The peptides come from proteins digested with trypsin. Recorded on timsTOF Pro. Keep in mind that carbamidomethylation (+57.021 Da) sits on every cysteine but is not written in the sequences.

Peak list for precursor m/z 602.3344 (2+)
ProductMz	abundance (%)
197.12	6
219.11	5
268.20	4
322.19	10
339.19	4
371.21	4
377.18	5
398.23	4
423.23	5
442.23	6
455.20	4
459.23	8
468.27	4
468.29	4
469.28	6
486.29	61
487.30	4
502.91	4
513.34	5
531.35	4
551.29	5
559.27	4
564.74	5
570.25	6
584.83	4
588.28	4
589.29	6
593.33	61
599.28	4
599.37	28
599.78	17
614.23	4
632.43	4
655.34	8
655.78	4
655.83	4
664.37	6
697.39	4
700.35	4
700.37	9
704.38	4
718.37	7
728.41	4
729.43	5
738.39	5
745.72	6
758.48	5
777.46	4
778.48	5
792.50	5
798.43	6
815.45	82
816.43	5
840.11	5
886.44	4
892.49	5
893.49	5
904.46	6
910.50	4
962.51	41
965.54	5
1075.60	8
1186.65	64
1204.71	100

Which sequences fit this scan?
QLFSEIPLEK - 0.99

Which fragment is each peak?
y4 = 486.29, y5 = 599.37, y7 = 815.45, y8 = 962.51, y9 = 1075.60, b6 = 718.37, b8-H2O = 910.50, p-H2O++ = 593.33

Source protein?
Methylmalonyl-CoA mutase MeaA-like protein (CCNA_03177, A0A0H3CCK3), residues 81 to 90.

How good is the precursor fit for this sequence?
The theoretical value, m/z 602.3346, yields a relative error of -0.4 ppm.

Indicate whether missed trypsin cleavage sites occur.
No, none.

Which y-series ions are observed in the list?
y4, y5, y7, y8 and y9.